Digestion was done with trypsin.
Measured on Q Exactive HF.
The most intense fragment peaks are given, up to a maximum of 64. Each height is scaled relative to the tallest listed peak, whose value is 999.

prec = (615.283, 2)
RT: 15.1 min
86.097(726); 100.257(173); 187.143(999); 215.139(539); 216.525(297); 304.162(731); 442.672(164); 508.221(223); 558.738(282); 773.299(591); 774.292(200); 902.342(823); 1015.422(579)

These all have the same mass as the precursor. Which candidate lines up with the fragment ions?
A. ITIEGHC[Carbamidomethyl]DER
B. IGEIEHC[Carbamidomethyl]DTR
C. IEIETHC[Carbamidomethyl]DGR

Answer: A
Totals of matched b and y ions: 7 for A, 1 for B and 1 for C.

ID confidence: high, 99%
Interpreted peaks:
187.143  a2
902.342  y7
304.162  y2
86.097  L/I immonium
773.299  y6
1015.422  y8
215.139  b2
558.738  y9^2
508.221  y8^2
442.672  y7-18^2